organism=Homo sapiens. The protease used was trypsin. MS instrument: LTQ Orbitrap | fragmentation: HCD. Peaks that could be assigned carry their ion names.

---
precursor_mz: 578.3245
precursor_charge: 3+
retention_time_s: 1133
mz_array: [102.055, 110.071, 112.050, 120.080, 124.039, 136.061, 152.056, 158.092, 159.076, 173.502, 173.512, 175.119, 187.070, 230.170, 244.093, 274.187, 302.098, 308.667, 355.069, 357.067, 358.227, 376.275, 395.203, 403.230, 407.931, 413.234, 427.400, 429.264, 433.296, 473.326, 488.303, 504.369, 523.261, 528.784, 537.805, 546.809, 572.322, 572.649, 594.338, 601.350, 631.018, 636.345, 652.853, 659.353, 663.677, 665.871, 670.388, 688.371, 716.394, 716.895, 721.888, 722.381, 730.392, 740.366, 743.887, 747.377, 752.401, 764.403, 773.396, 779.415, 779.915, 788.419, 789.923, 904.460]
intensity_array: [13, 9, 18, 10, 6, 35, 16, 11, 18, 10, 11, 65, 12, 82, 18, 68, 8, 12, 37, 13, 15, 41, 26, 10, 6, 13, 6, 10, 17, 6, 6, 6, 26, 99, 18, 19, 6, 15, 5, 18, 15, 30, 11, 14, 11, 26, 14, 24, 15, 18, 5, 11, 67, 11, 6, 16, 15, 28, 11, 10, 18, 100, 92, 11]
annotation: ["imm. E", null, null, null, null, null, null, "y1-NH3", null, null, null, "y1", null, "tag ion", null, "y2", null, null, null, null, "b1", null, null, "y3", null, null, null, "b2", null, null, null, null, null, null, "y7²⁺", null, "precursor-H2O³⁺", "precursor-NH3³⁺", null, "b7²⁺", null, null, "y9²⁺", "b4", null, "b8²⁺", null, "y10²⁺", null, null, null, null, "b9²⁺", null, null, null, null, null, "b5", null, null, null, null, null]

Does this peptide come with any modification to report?
Yes, it has a TMT 6/10/11-plex tag on the N-terminus and a TMT 6/10/11-plex tag on K7.

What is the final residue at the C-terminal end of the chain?
That is arginine (R).

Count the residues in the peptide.
The peptide has 11 residues.

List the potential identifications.
[+229.1629]-QATENAK[+229.1629]EEVR - 99%